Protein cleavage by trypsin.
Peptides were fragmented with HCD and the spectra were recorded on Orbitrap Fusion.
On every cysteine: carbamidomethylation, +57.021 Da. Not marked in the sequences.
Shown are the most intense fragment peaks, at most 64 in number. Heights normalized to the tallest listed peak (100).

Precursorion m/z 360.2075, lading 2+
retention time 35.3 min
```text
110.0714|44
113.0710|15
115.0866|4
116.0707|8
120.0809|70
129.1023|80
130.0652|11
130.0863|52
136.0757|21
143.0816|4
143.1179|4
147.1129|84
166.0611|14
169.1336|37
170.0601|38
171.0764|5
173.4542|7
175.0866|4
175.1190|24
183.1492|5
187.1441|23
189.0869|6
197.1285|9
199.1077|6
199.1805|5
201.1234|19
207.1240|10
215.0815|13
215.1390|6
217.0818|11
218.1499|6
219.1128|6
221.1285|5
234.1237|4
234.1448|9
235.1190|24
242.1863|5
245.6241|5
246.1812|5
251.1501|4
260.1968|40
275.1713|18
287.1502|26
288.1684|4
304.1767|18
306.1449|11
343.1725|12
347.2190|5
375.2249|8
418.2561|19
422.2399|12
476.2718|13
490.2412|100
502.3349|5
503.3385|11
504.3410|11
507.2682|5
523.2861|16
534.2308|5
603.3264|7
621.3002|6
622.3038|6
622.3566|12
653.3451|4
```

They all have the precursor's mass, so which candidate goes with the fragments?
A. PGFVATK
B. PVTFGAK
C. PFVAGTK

B, PVTFGAK. b and y ions that find a matching peak: 2 for A, 7 for B and 2 for C.

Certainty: almost certain
Assignments: 147.1129 -> y1 +K, 218.1499 -> y2 +A, 275.1713 -> y3 +G, 422.2399 -> y4 +F, 523.2861 -> y5 +T, 622.3566 -> y6 +V, 197.1285 -> b2 +PV, 129.1023 -> y1-H2O, 130.0863 -> y1-NH3, 201.1234 -> y2-NH3, 169.1336 -> a2, 306.1449 -> internal-TFG, 120.0809 -> F immonium